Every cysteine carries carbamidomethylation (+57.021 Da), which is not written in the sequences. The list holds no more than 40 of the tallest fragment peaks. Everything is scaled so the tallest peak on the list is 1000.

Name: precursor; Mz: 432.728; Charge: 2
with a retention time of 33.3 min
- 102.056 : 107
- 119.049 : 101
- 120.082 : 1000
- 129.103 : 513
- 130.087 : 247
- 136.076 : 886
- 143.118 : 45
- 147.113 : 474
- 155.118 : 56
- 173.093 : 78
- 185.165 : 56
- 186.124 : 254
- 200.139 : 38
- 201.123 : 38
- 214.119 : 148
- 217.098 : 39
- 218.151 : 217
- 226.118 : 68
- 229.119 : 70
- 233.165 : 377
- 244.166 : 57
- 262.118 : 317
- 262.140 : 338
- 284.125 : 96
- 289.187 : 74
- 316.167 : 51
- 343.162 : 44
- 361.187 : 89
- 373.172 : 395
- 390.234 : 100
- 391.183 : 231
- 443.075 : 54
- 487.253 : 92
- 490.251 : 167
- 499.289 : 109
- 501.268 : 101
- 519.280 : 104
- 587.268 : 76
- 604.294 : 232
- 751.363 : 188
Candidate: IFNVEDK
Certainty: 0.99
Other candidates: none found
Calculated monoisotopic mass: 863.4389 Da | Explained intensity: 69% | Bond coverage: 6 of 6 | Measured neutral mass: 863.441 Da
Peak assignments:
120.082 → imm. F
129.103 → y1-18
147.113 → y1
373.172 → y3-18
233.165 → a2
262.140 → y2
262.118 → int. FN
186.124 → int. NV-28
130.087 → y1-17
604.294 → y5
391.183 → y3
751.363 → y6
490.251 → y4
214.119 → int. NV
102.056 → imm. E
361.187 → int. FNV
587.268 → y5-17
229.119 → int. VE
343.162 → int. NVE
201.123 → int. VE-28
Likely co-fragmented peptide: KAVEAYIETAAK/3 at m/z 431.91, with b2 200.139, y2 218.151, y3 289.187, y4 390.234, b5 499.289, y5 519.280

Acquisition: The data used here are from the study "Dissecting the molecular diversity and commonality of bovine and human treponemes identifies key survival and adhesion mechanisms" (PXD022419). Conditions of this sample: material: cell pellet. The protease here was trypsin. Measurements were performed with Q Exactive as the instrument.